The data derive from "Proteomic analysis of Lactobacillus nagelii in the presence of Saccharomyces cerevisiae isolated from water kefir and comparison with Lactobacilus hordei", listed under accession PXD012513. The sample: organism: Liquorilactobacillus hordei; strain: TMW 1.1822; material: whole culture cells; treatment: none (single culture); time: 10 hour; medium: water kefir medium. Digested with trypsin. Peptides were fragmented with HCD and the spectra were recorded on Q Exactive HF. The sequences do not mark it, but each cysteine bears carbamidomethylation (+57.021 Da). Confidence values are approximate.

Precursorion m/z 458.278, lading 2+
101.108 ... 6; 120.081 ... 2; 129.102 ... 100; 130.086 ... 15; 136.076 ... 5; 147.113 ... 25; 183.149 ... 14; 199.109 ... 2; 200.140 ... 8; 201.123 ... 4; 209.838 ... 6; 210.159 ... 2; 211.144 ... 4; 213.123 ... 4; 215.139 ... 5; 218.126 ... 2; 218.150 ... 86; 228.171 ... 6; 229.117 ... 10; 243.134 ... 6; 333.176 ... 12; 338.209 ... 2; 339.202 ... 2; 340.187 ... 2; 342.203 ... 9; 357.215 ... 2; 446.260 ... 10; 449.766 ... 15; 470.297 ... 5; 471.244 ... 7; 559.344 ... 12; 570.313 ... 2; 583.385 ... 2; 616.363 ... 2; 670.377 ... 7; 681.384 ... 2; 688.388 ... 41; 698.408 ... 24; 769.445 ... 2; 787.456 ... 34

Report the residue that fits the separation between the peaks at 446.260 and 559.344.
Gap: 113.084 | Match: leucine or isoleucine (L/I) | Residue mass: 113.084

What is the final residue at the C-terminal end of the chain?
Lysine (K)

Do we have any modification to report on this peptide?
None.

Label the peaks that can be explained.
147.113,y1 +K
218.150,y2 +A
333.176,y3 +D
446.260,y4 +L
559.344,y5 +I
688.388,y6 +E
787.456,y7 +V
228.171,b2 +KV
357.215,b3 +E
470.297,b4 +I
583.385,b5 +L
698.408,b6 +D
769.445,b7 +A
129.102,y1-H2O
130.086,y1-NH3
200.140,y2-H2O
201.123,y2-NH3
670.377,y6-H2O
210.159,b2-H2O
211.144,b2-NH3
339.202,b3-H2O
340.187,b3-NH3
681.384,b6-NH3
101.108,a1
449.766,p-NH3²⁺
215.139,internal EI-CO
229.117,internal VE
243.134,internal EI
342.203,internal VEI
471.244,internal EILD

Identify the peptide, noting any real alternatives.
KVEILDAK
Probability correct: 99%

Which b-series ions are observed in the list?
b2, b3, b4, b5, b6 and b7.